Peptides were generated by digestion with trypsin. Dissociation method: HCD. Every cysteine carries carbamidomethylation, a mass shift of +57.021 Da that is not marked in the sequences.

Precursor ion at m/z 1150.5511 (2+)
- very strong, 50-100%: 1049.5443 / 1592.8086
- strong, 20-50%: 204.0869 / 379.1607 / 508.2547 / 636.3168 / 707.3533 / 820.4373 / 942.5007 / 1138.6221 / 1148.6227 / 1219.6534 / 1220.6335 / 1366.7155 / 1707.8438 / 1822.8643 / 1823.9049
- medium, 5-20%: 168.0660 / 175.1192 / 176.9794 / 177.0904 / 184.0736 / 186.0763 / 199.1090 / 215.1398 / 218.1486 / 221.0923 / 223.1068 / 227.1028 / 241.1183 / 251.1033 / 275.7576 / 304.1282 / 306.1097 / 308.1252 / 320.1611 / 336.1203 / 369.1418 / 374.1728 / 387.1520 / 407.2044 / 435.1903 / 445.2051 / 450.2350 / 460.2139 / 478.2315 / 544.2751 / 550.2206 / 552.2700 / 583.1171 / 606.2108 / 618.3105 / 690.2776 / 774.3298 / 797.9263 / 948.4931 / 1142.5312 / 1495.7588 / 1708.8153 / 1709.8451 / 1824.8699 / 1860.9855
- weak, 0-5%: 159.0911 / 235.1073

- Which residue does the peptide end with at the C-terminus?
  That is arginine (R).

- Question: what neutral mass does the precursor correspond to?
  The neutral mass is 2299.088 Da, from (m/z − 1.00728) × 2.

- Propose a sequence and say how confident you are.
  ASYGVDDPEFAVTQLAQTTMR
Match probability: 0.99

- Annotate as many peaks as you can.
  y1 = 175.1192; internal-PE-CO = 199.1090; internal-YG = 221.0923; internal-SY-CO = 223.1068; internal-PE = 227.1028; internal-SY = 251.1033; b3-H2O = 304.1282; internal-SYG = 308.1252; internal-YGV = 320.1611; internal-PEF = 374.1728; b4 = 379.1607; internal-GVDD = 387.1520; y3 = 407.2044; internal-YGVD = 435.1903; a5 = 450.2350; b5-H2O = 460.2139; b5 = 478.2315; y4 = 508.2547; internal-PEFAV = 544.2751; y5-H2O = 618.3105; y5 = 636.3168; b7-H2O = 690.2776; y6 = 707.3533; y7 = 820.4373; y8 = 948.4931; y9 = 1049.5443; y10 = 1148.6227; y11 = 1219.6534; y12 = 1366.7155; y13 = 1495.7588; y14 = 1592.8086; y15 = 1707.8438; y16 = 1822.8643

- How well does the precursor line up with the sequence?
  We calculate m/z 1150.5468, so the error is +3.7 ppm.

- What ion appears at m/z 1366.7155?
  The ion y12 gives the peak at m/z 1366.7155; it corresponds to the last 12 residues (FAVTQLAQTTMR), charge 1+.

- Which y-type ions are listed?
  y1, y3, y4, y5, y6, y7, y8, y9, y10, y11, y12, y13, y14, y15 and y16.

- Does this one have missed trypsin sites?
  Zero.